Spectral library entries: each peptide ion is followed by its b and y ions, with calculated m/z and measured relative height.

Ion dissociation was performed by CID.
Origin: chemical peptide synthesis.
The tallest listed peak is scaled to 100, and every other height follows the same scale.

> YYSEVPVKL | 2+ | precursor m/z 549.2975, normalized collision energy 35
260.197 (9) <y2>
278.197 (1) <y5++>
327.134 (31) <b2>
342.718 (1) <y6++>
359.265 (1) <y3>
386.234 (1) <y7++>
414.166 (5) <b3>
456.318 (46) <y4>
467.766 (1) <y8++>
483.750 (4) <b8++>
543.209 (1) <b4>
555.386 (6) <y5>
642.277 (20) <b5>
684.429 (6) <y6>
739.330 (1) <b6>
771.461 (100) <y7>
838.398 (11) <b7>
934.524 (3) <y8>
966.493 (4) <b8>

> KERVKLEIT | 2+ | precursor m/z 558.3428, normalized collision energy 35
233.150 (2) <y2>
257.161 (1) <b4++>
258.145 (1) <b2>
302.189 (1) <y5++>
321.208 (1) <b5++>
351.723 (1) <y6++>
362.192 (1) <y3>
377.750 (3) <b6++>
414.246 (1) <b3>
429.774 (1) <y7++>
442.272 (14) <b7++>
475.276 (1) <y4>
494.295 (2) <y8++>
498.814 (100) <b8++>
513.314 (2) <b4>
603.371 (1) <y5>
641.409 (5) <b5>
702.440 (1) <y6>
754.493 (5) <b6>
858.541 (2) <y7>
883.536 (7) <b7>
987.583 (1) <y8>
996.620 (1) <b8>

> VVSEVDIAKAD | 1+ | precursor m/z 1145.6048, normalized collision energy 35
333.177 (1) <y3>
404.214 (3) <y4>
415.219 (3) <b4>
514.287 (3) <b5>
517.298 (6) <y5>
629.314 (11) <b6>
632.325 (6) <y6>
731.393 (4) <y7>
742.398 (16) <b7>
813.435 (21) <b8>
860.436 (2) <y8>
941.530 (14) <b9>
947.468 (8) <y9>
1012.567 (100) <b10>
1046.536 (1) <y10>

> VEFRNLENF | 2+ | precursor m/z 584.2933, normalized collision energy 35
166.086 (2) <y1>
229.118 (14) <b2>
266.648 (1) <b4++>
280.129 (39) <y2>
376.187 (2) <b3>
380.211 (1) <b6++>
409.172 (11) <y3>
444.732 (8) <b7++>
470.238 (7) <y7++>
501.754 (87) <b8++>
522.256 (5) <y4>
532.288 (9) <b4>
534.759 (4) <y8++>
636.299 (5) <y5>
646.331 (5) <b5>
759.415 (38) <b6>
792.400 (5) <y6>
888.457 (100) <b7>
939.468 (35) <y7>
1002.500 (20) <b8>
1068.511 (1) <y8>

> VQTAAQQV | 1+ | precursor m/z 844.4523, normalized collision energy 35
246.145 (3) <y2>
329.182 (3) <b3>
374.203 (22) <y3>
400.219 (3) <b4>
445.241 (21) <y4>
471.256 (22) <b5>
516.278 (16) <y5>
599.315 (93) <b6>
617.325 (73) <y6>
727.373 (100) <b7>
745.384 (18) <y7>

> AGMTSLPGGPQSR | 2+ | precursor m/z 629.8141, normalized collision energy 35
260.106 (1) <b3>
262.151 (1) <y2>
349.683 (1) <y7++>
361.154 (2) <b4>
390.210 (1) <y3>
406.225 (1) <y8++>
448.186 (2) <b5>
487.262 (2) <y4>
500.265 (2) <y10++>
544.284 (8) <y5>
561.270 (27) <b6>
565.785 (2) <y11++>
594.296 (1) <y12++>
601.305 (6) <y6>
658.323 (1) <b7>
698.358 (100) <y7>
715.344 (2) <b8>
772.366 (1) <b9>
811.442 (6) <y8>
869.419 (1) <b10>
898.474 (6) <y9>
997.477 (1) <b11>
999.522 (2) <y10>
1084.509 (1) <b12>
1130.562 (1) <y11>
1187.584 (1) <y12>

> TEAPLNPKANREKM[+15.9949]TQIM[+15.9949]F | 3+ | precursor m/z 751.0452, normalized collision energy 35
231.098 (8) <b2>
302.135 (6) <b3>
313.122 (3) <y2>
399.187 (1) <b4>
426.206 (1) <y3>
426.235 (1) <b8++>
512.271 (1) <b5>
530.246 (1) <y8++>
554.264 (1) <y4>
596.825 (1) <b11++>
608.297 (3) <y9++>
626.314 (3) <b6>
655.312 (2) <y5>
661.347 (1) <b12++>
665.318 (2) <y10++>
700.837 (3) <y11++>
723.367 (7) <b7>
725.394 (2) <b13++>
798.912 (3) <b14++>
802.347 (1) <y6>
813.411 (21) <y13++>
849.436 (1) <b15++>
851.462 (1) <b8>
870.432 (9) <y14++>
913.465 (5) <b16++>
922.499 (1) <b9>
926.974 (3) <y15++>
930.442 (1) <y7>
970.007 (22) <b17++>
975.500 (100) <y16++>
1011.019 (77) <y17++>
1036.542 (1) <b10>
1043.525 (3) <b18++>
1059.485 (1) <y8>
1075.540 (2) <y18++>
1192.643 (1) <b11>
1215.586 (1) <y9>
1321.686 (1) <b12>
1329.629 (1) <y10>
1400.666 (1) <y11>
1596.816 (1) <b14>
1625.814 (1) <y13>

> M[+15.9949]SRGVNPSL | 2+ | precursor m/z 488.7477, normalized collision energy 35
219.134 (2) <y2>
235.075 (1) <b2>
274.136 (1) <b5++>
316.187 (47) <y3>
331.158 (2) <b6++>
379.684 (12) <b7++>
391.176 (5) <b3>
423.200 (100) <b8++>
430.230 (8) <y4>
448.197 (3) <b4>
529.298 (1) <y5>
547.266 (12) <b5>
586.320 (1) <y6>
661.309 (62) <b6>
742.421 (1) <y7>
758.361 (1) <b7>
829.453 (1) <y8>
845.393 (3) <b8>